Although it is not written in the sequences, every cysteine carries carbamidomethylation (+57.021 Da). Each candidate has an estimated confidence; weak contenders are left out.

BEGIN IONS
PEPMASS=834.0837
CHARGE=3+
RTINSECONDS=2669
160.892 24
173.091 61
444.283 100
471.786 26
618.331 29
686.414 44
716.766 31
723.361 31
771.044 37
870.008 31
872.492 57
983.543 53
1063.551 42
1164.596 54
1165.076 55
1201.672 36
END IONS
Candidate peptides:
#1 TASDCGAVKHCLQTVWNKPTVK (prob. 0.90)
Elemental formula: C107H174N32O33S2 | Calculated mass: 2499.2362 Da | Precursor mass error: -2.8 ppm | Matched intensity: 58% | Backbone bonds with an ion: 6 of 21 | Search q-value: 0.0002 | Protein match: Prosaposin (PSAP, P07602) | Order taken from the database: T1-A2, S3-D4, G6-V15, N17-K18, P19-K22
Peak annotations:
* 173.09 = b2
* 444.28 = y4
* 686.41 = y6
* 872.49 = y7
* 983.54 = y17++
* 1063.55 = y18++
* 1164.60 = y20++

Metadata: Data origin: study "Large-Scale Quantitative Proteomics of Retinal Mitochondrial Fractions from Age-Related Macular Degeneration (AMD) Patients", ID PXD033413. The sample comes from Homo sapiens. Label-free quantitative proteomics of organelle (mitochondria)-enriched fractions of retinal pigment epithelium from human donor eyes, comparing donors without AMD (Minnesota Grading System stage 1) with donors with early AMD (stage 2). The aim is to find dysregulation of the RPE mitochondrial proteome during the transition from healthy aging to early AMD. Experimental condition: material: retinal pigment epithelium, organelle-enriched fraction; clinical group: no AMD (Minnesota Grading System stage 1). Protein cleavage by trypsin. Data acquired on Orbitrap Fusion Lumos.